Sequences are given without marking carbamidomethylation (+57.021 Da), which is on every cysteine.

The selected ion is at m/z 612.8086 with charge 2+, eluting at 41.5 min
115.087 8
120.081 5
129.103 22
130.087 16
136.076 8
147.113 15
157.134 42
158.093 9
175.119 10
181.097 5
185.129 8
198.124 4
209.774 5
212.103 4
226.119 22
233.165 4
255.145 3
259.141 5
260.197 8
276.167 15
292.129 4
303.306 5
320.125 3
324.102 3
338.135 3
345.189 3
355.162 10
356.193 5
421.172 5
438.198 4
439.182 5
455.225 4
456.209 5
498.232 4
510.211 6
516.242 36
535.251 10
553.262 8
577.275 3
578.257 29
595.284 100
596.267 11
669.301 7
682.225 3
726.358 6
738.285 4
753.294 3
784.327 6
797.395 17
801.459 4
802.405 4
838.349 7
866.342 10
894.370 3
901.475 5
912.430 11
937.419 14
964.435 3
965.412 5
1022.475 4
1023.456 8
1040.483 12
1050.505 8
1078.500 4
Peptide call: not identified
Observed mass: 1223.603 Da

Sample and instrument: The origin of the sample is Mus musculus. Experimental condition: strain: C57BL/6J; material: isolated lung alveolar type 2 cells; genotype: wild type (WT/CreERT). The peptides come from proteins digested with trypsin. The peptide ions were fragmented by HCD; the mass spectrometer was Q Exactive HF.